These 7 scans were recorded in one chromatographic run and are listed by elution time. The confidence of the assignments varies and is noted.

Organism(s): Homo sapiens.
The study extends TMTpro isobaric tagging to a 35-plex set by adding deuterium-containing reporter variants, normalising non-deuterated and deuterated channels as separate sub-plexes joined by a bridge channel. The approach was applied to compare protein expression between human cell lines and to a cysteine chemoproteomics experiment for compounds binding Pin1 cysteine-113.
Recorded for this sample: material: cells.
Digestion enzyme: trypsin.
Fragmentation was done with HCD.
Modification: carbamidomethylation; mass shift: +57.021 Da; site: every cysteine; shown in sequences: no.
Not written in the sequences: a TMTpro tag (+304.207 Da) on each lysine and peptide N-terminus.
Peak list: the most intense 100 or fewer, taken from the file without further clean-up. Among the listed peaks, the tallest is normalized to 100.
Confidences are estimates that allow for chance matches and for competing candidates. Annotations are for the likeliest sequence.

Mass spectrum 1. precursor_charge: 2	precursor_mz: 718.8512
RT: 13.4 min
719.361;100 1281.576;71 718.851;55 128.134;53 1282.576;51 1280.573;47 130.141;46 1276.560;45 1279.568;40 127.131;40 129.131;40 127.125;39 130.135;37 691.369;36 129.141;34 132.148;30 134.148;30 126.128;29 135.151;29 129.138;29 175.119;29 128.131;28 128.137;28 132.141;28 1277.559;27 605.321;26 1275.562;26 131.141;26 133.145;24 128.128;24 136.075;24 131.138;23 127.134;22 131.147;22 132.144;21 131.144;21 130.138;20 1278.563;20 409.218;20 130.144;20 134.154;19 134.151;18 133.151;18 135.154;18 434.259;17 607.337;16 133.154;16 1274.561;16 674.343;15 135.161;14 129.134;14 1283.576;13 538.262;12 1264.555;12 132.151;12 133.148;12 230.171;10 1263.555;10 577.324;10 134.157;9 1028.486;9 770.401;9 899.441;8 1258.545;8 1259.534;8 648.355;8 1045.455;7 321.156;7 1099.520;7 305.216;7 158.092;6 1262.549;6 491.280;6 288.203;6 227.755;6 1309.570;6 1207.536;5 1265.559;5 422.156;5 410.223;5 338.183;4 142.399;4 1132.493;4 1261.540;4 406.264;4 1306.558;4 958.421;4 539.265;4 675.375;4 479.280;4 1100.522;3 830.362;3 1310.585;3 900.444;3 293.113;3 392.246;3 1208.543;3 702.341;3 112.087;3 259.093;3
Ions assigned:
| m/z | ion |
|---|---|
| 175.119 | y1 |
| 338.183 | y2 |
| 409.218 | y3 |
| 538.262 | y4 |
| 830.362 | y6 |
| 958.421 | y7 |
| 1045.455 | y8 |
| 392.246 | b1 |
| 479.280 | b2 |
| 607.337 | b3 |
| 770.401 | b4 |
| 899.441 | b5 |
| 1028.486 | b6 |
| 1099.520 | b7 |
| 158.092 | y1-NH3 |
| 321.156 | y2-NH3 |
| 718.851 | precursor²⁺ |
| 422.156 | internal YEE |
| 112.087 | Imm-R-NH3 |
| 136.075 | Imm-Y |
| 305.216 | intact tag |
| 126.128 | reporter |
| 127.125 | reporter |
| 127.131 | reporter |
| 127.134 | reporter |
| 128.128 | reporter |
| 128.131 | reporter |
| 128.134 | reporter |
| 128.137 | reporter |
| 129.131 | reporter |
| 129.134 | reporter |
| 129.138 | reporter |
| 129.141 | reporter |
| 130.135 | reporter |
| 130.138 | reporter |
| 130.141 | reporter |
| 130.144 | reporter |
| 131.138 | reporter |
| 131.141 | reporter |
| 131.144 | reporter |
| 131.147 | reporter |
| 132.141 | reporter |
| 132.144 | reporter |
| 132.148 | reporter |
| 132.151 | reporter |
| 133.145 | reporter |
| 133.148 | reporter |
| 133.151 | reporter |
| 133.154 | reporter |
| 134.148 | reporter |
| 134.151 | reporter |
| 134.154 | reporter |
| 134.157 | reporter |
| 135.151 | reporter |
| 135.154 | reporter |
| 135.161 | reporter |
| 410.223 | y3 isotope |
| 539.265 | y4 isotope |
| 900.444 | b5 isotope |
| 1100.522 | b7 isotope |
Plausible peptides:
  SSQYEEAYR (prob. 99%)
Modified residues: only the fixed ones | Calculated monoisotopic mass: 1435.6904 Da | Precursor mass error: -1.8 ppm | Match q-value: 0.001

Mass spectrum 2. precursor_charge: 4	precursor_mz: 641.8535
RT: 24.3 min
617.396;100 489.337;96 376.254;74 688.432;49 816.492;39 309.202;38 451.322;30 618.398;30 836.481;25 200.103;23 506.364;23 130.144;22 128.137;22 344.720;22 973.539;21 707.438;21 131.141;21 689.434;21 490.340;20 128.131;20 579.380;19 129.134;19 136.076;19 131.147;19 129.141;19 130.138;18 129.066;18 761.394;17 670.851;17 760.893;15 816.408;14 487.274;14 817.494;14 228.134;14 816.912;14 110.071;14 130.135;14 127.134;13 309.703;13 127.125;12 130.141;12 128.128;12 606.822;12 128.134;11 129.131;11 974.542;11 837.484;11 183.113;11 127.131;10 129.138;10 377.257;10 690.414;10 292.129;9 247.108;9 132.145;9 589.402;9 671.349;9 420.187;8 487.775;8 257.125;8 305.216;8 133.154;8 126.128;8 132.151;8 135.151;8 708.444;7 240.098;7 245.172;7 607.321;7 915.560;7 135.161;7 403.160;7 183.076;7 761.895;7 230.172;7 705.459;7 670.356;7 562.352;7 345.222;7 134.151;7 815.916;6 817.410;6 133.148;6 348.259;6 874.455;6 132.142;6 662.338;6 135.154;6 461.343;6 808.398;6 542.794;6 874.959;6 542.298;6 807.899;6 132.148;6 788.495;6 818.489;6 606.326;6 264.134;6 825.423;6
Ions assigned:
| m/z | ion |
|---|---|
| 451.322 | y1 |
| 579.380 | y2 |
| 707.438 | y3 |
| 836.481 | y4 |
| 973.539 | y5 |
| 487.274 | y5²⁺ |
| 760.893 | y9²⁺ |
| 874.455 | y11²⁺ |
| 376.254 | b1 |
| 489.337 | b2 |
| 617.396 | b3 |
| 688.432 | b4 |
| 816.492 | b5 |
| 915.560 | b6 |
| 562.352 | y2-NH3 |
| 690.414 | y3-NH3 |
| 542.298 | y6-H2O²⁺ |
| 542.794 | y6-NH3²⁺ |
| 606.326 | y7-H2O²⁺ |
| 606.822 | y7-NH3²⁺ |
| 670.356 | y8-H2O²⁺ |
| 670.851 | y8-NH3²⁺ |
| 815.916 | y10-H2O²⁺ |
| 816.408 | y10-NH3²⁺ |
| 348.259 | a1 |
| 461.343 | a2 |
| 589.402 | a3 |
| 788.495 | a5 |
| 200.103 | internal QA |
| 228.134 | internal QV |
| 257.125 | internal QQ |
| 264.134 | internal QY-CO |
| 292.129 | internal QY |
| 420.187 | internal QYQ |
| 110.071 | Imm-H |
| 136.076 | Imm-Y |
| 305.216 | intact tag |
| 126.128 | reporter |
| 127.125 | reporter |
| 127.131 | reporter |
| 127.134 | reporter |
| 128.128 | reporter |
| 128.131 | reporter |
| 128.134 | reporter |
| 128.137 | reporter |
| 129.131 | reporter |
| 129.134 | reporter |
| 129.138 | reporter |
| 129.141 | reporter |
| 130.135 | reporter |
| 130.138 | reporter |
| 130.141 | reporter |
| 130.144 | reporter |
| 131.141 | reporter |
| 131.147 | reporter |
| 132.142 | reporter |
| 132.145 | reporter |
| 132.148 | reporter |
| 132.151 | reporter |
| 133.148 | reporter |
| 133.154 | reporter |
| 134.151 | reporter |
| 135.151 | reporter |
| 135.154 | reporter |
| 135.161 | reporter |
| 377.257 | b1 isotope |
| 487.775 | y5²⁺ isotope |
| 490.340 | b2 isotope |
| 607.321 | y7-NH3²⁺ isotope |
| 618.398 | b3 isotope |
| 671.349 | y8-NH3²⁺ isotope |
| 689.434 | b4 isotope |
| 708.444 | y3 isotope |
| 761.394 | y9²⁺ isotope |
| 761.895 | y9²⁺ 2nd isotope |
| 816.912 | y10-NH3²⁺ isotope |
| 817.410 | y10-NH3²⁺ 2nd isotope |
| 817.494 | b5 isotope |
| 837.484 | y4 isotope |
| 874.959 | y11²⁺ isotope |
| 974.542 | y5 isotope |
Plausible peptides:
  ALQAQVQYQQQHEQQK with an M+1 precursor (prob. 99%)
Modified residues: only the fixed ones | Calculated monoisotopic mass: 2562.3800 Da | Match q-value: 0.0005

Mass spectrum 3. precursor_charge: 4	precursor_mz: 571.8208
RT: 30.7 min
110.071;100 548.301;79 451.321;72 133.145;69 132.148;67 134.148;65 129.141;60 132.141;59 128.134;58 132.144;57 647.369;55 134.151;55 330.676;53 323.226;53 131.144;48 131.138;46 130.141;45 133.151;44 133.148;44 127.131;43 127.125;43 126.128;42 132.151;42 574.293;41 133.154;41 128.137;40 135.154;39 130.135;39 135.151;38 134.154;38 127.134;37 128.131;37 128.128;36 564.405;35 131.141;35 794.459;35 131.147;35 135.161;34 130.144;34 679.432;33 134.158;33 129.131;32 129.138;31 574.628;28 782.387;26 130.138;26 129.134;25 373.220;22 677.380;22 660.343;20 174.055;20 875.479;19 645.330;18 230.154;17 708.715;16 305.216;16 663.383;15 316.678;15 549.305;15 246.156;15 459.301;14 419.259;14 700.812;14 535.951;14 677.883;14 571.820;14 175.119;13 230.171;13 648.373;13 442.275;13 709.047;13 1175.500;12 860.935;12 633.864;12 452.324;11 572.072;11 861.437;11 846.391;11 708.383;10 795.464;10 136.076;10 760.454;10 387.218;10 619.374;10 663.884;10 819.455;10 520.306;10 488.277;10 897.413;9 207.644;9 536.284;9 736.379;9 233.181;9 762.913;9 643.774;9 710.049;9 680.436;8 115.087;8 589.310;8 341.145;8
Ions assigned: nothing assigned
Plausible peptides: unknown

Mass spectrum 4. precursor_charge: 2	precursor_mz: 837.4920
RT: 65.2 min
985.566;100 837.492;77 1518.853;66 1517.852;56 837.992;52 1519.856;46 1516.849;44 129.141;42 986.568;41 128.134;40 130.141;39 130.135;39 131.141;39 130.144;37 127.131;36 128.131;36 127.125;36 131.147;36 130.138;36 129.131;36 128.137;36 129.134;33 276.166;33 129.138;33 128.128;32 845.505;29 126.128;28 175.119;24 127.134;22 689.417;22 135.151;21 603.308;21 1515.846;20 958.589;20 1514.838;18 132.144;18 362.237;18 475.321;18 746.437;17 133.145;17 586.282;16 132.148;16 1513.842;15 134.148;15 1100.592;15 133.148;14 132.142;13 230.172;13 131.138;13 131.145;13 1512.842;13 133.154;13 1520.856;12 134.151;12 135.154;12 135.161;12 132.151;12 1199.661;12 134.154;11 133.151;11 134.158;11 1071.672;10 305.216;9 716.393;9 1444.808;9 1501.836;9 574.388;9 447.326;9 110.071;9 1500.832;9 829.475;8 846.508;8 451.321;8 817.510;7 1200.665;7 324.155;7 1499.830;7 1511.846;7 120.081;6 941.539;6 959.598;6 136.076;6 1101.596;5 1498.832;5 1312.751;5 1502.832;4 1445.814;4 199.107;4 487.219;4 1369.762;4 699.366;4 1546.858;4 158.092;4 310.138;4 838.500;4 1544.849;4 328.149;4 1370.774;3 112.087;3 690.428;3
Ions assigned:
| m/z | ion |
|---|---|
| 175.119 | y1 |
| 276.166 | y2 |
| 603.308 | y5 |
| 716.393 | y6 |
| 829.475 | y7 |
| 985.566 | y9 |
| 1100.592 | y10 |
| 1199.661 | y11 |
| 1312.751 | y12 |
| 362.237 | b1 |
| 475.321 | b2 |
| 574.388 | b3 |
| 689.417 | b4 |
| 746.437 | b5 |
| 845.505 | b6 |
| 958.589 | b7 |
| 1071.672 | b8 |
| 158.092 | y1-NH3 |
| 586.282 | y5-NH3 |
| 699.366 | y6-NH3 |
| 447.326 | a2 |
| 817.510 | a6 |
| 837.492 | precursor²⁺ |
| 199.107 | internal PT |
| 310.138 | internal PTE-H2O |
| 328.149 | internal PTE |
| 112.087 | Imm-R-NH3 |
| 305.216 | intact tag |
| 126.128 | reporter |
| 127.125 | reporter |
| 127.131 | reporter |
| 127.134 | reporter |
| 128.128 | reporter |
| 128.131 | reporter |
| 128.134 | reporter |
| 128.137 | reporter |
| 129.131 | reporter |
| 129.134 | reporter |
| 129.138 | reporter |
| 129.141 | reporter |
| 130.135 | reporter |
| 130.138 | reporter |
| 130.141 | reporter |
| 130.144 | reporter |
| 131.138 | reporter |
| 131.141 | reporter |
| 131.145 | reporter |
| 131.147 | reporter |
| 132.142 | reporter |
| 132.144 | reporter |
| 132.148 | reporter |
| 132.151 | reporter |
| 133.145 | reporter |
| 133.148 | reporter |
| 133.151 | reporter |
| 133.154 | reporter |
| 134.148 | reporter |
| 134.151 | reporter |
| 134.154 | reporter |
| 134.158 | reporter |
| 135.151 | reporter |
| 135.154 | reporter |
| 135.161 | reporter |
| 837.992 | precursor²⁺ isotope |
| 838.500 | precursor²⁺ 2nd isotope |
| 846.508 | b6 isotope |
| 959.598 | b7 isotope |
| 986.568 | y9 isotope |
| 1101.596 | y10 isotope |
| 1200.665 | y11 isotope |
Plausible peptides:
  GIVN(+0.98)GVILPTETR (prob. 99%)
Modified residues: deamidation on N4 | Calculated monoisotopic mass: 1672.9684 Da | Precursor mass error: +0.6 ppm | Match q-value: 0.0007

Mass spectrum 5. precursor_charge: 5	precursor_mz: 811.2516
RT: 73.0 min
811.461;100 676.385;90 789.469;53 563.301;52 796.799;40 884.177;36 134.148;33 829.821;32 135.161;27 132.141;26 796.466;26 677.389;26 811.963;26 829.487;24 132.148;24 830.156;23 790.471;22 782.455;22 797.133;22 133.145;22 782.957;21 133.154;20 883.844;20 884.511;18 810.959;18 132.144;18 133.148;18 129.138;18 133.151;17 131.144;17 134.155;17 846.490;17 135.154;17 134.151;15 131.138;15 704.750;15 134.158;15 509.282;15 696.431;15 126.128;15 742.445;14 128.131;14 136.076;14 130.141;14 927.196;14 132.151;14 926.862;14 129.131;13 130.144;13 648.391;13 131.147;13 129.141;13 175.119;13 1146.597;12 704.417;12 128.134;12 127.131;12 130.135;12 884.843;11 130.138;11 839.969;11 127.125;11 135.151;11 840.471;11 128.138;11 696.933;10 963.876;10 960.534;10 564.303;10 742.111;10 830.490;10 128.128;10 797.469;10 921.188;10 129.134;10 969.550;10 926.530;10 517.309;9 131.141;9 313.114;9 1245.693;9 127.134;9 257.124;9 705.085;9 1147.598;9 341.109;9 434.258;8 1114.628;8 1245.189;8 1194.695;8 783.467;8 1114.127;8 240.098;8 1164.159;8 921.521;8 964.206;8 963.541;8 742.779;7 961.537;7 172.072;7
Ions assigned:
| m/z | ion |
|---|---|
| 175.119 | y1 |
| 517.309 | y5 |
| 696.431 | y10²⁺ |
| 782.455 | y12²⁺ |
| 839.969 | y13²⁺ |
| 704.417 | y14³⁺ |
| 742.111 | y15³⁺ |
| 796.466 | y16³⁺ |
| 829.487 | y17³⁺ |
| 883.844 | y18³⁺ |
| 926.530 | y19³⁺ |
| 434.258 | b1 |
| 563.301 | b2 |
| 676.385 | b3 |
| 789.469 | b4 |
| 846.490 | b5 |
| 960.534 | b6 |
| 1146.597 | b8 |
| 648.391 | a3 |
| 172.072 | internal GN |
| 257.124 | internal QQ |
| 136.076 | Imm-Y |
| 126.128 | reporter |
| 127.125 | reporter |
| 127.131 | reporter |
| 127.134 | reporter |
| 128.128 | reporter |
| 128.131 | reporter |
| 128.134 | reporter |
| 128.138 | reporter |
| 129.131 | reporter |
| 129.134 | reporter |
| 129.138 | reporter |
| 129.141 | reporter |
| 130.135 | reporter |
| 130.138 | reporter |
| 130.141 | reporter |
| 130.144 | reporter |
| 131.138 | reporter |
| 131.141 | reporter |
| 131.144 | reporter |
| 131.147 | reporter |
| 132.141 | reporter |
| 132.144 | reporter |
| 132.148 | reporter |
| 132.151 | reporter |
| 133.145 | reporter |
| 133.148 | reporter |
| 133.151 | reporter |
| 133.154 | reporter |
| 134.148 | reporter |
| 134.151 | reporter |
| 134.155 | reporter |
| 134.158 | reporter |
| 135.151 | reporter |
| 135.154 | reporter |
| 135.161 | reporter |
| 564.303 | b2 isotope |
| 677.389 | b3 isotope |
| 696.933 | y10²⁺ isotope |
| 704.750 | y14³⁺ isotope |
| 705.085 | y14³⁺ 2nd isotope |
| 742.445 | y15³⁺ isotope |
| 742.779 | y15³⁺ 2nd isotope |
| 782.957 | y12²⁺ isotope |
| 790.471 | b4 isotope |
| 796.799 | y16³⁺ isotope |
| 797.133 | y16³⁺ 2nd isotope |
| 797.469 | y16³⁺ 3rd isotope |
| 829.821 | y17³⁺ isotope |
| 830.156 | y17³⁺ 2nd isotope |
| 830.490 | y17³⁺ 3rd isotope |
| 840.471 | y13²⁺ isotope |
| 884.177 | y18³⁺ isotope |
| 884.511 | y18³⁺ 2nd isotope |
| 884.843 | y18³⁺ 3rd isotope |
| 926.862 | y19³⁺ isotope |
| 927.196 | y19³⁺ 2nd isotope |
| 961.537 | b6 isotope |
| 1147.598 | b8 isotope |
Plausible peptides:
  EEIIGNGEQQYVYLKDGDVIKTEGATLR with an M+1 precursor (prob. 99%)
Modified residues: only the fixed ones | Calculated monoisotopic mass: 4050.2095 Da | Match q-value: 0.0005

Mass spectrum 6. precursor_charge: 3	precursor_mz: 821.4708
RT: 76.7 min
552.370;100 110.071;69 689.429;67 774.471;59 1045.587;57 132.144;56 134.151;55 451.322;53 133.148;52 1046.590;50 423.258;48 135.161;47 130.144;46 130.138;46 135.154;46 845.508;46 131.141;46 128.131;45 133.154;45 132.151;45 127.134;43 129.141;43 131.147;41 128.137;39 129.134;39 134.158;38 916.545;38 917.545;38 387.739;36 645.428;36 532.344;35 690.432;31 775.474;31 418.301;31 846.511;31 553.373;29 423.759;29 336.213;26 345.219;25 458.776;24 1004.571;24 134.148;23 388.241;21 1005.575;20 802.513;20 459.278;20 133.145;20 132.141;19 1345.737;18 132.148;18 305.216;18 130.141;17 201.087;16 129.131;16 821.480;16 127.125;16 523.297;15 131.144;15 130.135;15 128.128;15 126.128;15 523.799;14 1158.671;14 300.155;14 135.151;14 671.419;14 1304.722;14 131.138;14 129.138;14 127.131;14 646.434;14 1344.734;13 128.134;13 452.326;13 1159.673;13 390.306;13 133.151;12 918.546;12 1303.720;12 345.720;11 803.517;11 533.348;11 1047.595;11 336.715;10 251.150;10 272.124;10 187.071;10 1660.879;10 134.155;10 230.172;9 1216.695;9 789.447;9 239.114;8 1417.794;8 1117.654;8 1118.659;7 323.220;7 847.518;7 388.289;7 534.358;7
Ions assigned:
| m/z | ion |
|---|---|
| 451.322 | y1 |
| 552.370 | y2 |
| 689.429 | y3 |
| 345.219 | y3²⁺ |
| 802.513 | y4 |
| 1004.571 | y6 |
| 1117.654 | y7 |
| 1303.720 | y9 |
| 418.301 | b1 |
| 532.344 | b2 |
| 645.428 | b3 |
| 774.471 | b4 |
| 845.508 | b5 |
| 916.545 | b6 |
| 1045.587 | b7 |
| 1158.671 | b8 |
| 1344.734 | b10 |
| 534.358 | y2-H2O |
| 671.419 | y3-H2O |
| 336.213 | y3-H2O²⁺ |
| 390.306 | a1 |
| 187.071 | internal GE |
| 201.087 | internal EA |
| 239.114 | internal HT |
| 251.150 | internal IH |
| 272.124 | internal EAA |
| 300.155 | internal ELG |
| 110.071 | Imm-H |
| 305.216 | intact tag |
| 126.128 | reporter |
| 127.125 | reporter |
| 127.131 | reporter |
| 127.134 | reporter |
| 128.128 | reporter |
| 128.131 | reporter |
| 128.134 | reporter |
| 128.137 | reporter |
| 129.131 | reporter |
| 129.134 | reporter |
| 129.138 | reporter |
| 129.141 | reporter |
| 130.135 | reporter |
| 130.138 | reporter |
| 130.141 | reporter |
| 130.144 | reporter |
| 131.138 | reporter |
| 131.141 | reporter |
| 131.144 | reporter |
| 131.147 | reporter |
| 132.141 | reporter |
| 132.144 | reporter |
| 132.148 | reporter |
| 132.151 | reporter |
| 133.145 | reporter |
| 133.148 | reporter |
| 133.151 | reporter |
| 133.154 | reporter |
| 134.148 | reporter |
| 134.151 | reporter |
| 134.155 | reporter |
| 134.158 | reporter |
| 135.151 | reporter |
| 135.154 | reporter |
| 135.161 | reporter |
| 336.715 | y3-H2O²⁺ isotope |
| 345.720 | y3²⁺ isotope |
| 452.326 | y1 isotope |
| 533.348 | b2 isotope |
| 553.373 | y2 isotope |
| 646.434 | b3 isotope |
| 690.432 | y3 isotope |
| 775.474 | b4 isotope |
| 803.517 | y4 isotope |
| 846.511 | b5 isotope |
| 847.518 | b5 2nd isotope |
| 917.545 | b6 isotope |
| 918.546 | b6 2nd isotope |
| 1005.575 | y6 isotope |
| 1046.590 | b7 isotope |
| 1047.595 | b7 2nd isotope |
| 1118.659 | y7 isotope |
| 1159.673 | b8 isotope |
| 1304.722 | y9 isotope |
| 1345.737 | b10 isotope |
Plausible peptides:
  INLEAAELGEISDIHTK with an M+1 precursor (prob. 99%)
Modified residues: only the fixed ones | Calculated monoisotopic mass: 2460.3721 Da | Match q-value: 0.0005

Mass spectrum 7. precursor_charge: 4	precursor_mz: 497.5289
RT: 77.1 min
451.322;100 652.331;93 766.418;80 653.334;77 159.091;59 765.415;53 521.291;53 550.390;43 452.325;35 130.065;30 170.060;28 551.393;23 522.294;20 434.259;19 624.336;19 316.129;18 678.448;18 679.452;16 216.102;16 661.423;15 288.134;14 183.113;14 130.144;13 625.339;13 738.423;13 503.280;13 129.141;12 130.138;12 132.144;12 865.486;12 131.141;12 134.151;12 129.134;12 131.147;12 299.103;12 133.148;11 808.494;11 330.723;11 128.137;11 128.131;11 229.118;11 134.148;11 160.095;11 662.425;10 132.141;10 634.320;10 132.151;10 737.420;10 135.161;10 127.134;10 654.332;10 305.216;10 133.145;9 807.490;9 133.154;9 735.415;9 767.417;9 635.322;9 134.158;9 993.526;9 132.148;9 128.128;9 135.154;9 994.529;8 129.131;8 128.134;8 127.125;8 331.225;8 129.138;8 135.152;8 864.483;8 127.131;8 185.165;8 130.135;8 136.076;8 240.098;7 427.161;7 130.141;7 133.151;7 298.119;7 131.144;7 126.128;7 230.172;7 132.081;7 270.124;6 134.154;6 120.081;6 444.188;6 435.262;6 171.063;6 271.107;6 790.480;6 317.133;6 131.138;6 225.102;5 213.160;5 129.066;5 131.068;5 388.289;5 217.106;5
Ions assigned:
| m/z | ion |
|---|---|
| 451.322 | y1 |
| 550.390 | y2 |
| 678.448 | y3 |
| 807.490 | y4 |
| 434.259 | b1 |
| 521.291 | b2 |
| 652.331 | b3 |
| 765.415 | b4 |
| 864.483 | b5 |
| 993.526 | b6 |
| 661.423 | y3-NH3 |
| 503.280 | b2-H2O |
| 634.320 | b3-H2O |
| 624.336 | a3 |
| 737.420 | a4 |
| 185.165 | internal LV-CO |
| 213.160 | internal LV |
| 229.118 | internal VE |
| 288.134 | internal EW-CO |
| 298.119 | internal EW-H2O |
| 316.129 | internal EW |
| 444.188 | internal WEQ |
| 159.091 | Imm-W |
| 305.216 | intact tag |
| 126.128 | reporter |
| 127.125 | reporter |
| 127.131 | reporter |
| 127.134 | reporter |
| 128.128 | reporter |
| 128.131 | reporter |
| 128.134 | reporter |
| 128.137 | reporter |
| 129.131 | reporter |
| 129.134 | reporter |
| 129.138 | reporter |
| 129.141 | reporter |
| 130.135 | reporter |
| 130.138 | reporter |
| 130.141 | reporter |
| 130.144 | reporter |
| 131.138 | reporter |
| 131.141 | reporter |
| 131.144 | reporter |
| 131.147 | reporter |
| 132.141 | reporter |
| 132.144 | reporter |
| 132.148 | reporter |
| 132.151 | reporter |
| 133.145 | reporter |
| 133.148 | reporter |
| 133.151 | reporter |
| 133.154 | reporter |
| 134.148 | reporter |
| 134.151 | reporter |
| 134.154 | reporter |
| 134.158 | reporter |
| 135.152 | reporter |
| 135.154 | reporter |
| 135.161 | reporter |
| 160.095 | Imm-W isotope |
| 317.133 | internal EW isotope |
| 435.262 | b1 isotope |
| 452.325 | y1 isotope |
| 522.294 | b2 isotope |
| 551.393 | y2 isotope |
| 625.339 | a3 isotope |
| 635.322 | b3-H2O isotope |
| 653.334 | b3 isotope |
| 654.332 | b3 2nd isotope |
| 662.425 | y3-NH3 isotope |
| 679.452 | y3 isotope |
| 738.423 | a4 isotope |
| 766.418 | b4 isotope |
| 767.417 | b4 2nd isotope |
| 808.494 | y4 isotope |
| 865.486 | b5 isotope |
| 994.529 | b6 isotope |
Plausible peptides:
  ESMLVEWEQVK with an M+1 precursor (prob. 99%)
Modified residues: only the fixed ones | Calculated monoisotopic mass: 1985.0789 Da | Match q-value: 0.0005